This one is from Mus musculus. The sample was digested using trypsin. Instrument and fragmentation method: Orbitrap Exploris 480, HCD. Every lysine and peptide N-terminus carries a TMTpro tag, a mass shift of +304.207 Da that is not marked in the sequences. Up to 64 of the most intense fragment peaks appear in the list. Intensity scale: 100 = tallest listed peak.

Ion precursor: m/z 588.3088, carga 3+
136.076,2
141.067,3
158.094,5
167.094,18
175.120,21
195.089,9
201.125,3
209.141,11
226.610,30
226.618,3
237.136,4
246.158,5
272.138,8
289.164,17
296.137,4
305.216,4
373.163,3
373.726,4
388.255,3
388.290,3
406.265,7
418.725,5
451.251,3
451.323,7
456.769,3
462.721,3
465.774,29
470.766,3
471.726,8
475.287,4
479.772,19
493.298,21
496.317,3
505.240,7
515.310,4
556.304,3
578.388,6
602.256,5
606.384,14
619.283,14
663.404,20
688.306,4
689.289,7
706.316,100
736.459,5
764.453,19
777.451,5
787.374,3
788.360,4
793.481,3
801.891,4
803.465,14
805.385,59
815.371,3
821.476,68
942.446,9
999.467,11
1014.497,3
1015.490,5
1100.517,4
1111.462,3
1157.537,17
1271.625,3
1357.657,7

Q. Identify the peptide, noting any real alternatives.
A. TSLGTGHVSNSENR
ID confidence: 99%

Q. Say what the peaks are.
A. 175.120 y1 | 289.164 y2 | 505.240 y4 | 619.283 y5 | 706.316 y6 | 805.385 y7 | 942.446 y8 | 471.726 y8 2+ | 999.467 y9 | 1100.517 y10 | 1157.537 y11 | 1357.657 y13 | 406.265 b1 | 493.298 b2 | 606.384 b3 | 663.404 b4 | 764.453 b5 | 821.476 b6 | 479.772 b7 2+ | 158.094 y1-NH3 | 272.138 y2-NH3 | 602.256 y5-NH3 | 688.306 y6-H2O | 689.289 y6-NH3 | 787.374 y7-H2O | 788.360 y7-NH3 | 462.721 y8-H2O 2+ | 475.287 b2-H2O | 803.465 b6-H2O | 470.766 b7-H2O 2+ | 578.388 a3 | 736.459 a5 | 793.481 a6 | 167.094 internal-GH-CO | 195.089 internal-GH | 201.125 internal-SL | 209.141 internal-HV-CO | 237.136 internal-HV | 296.137 internal-TGH | 305.216 tag ion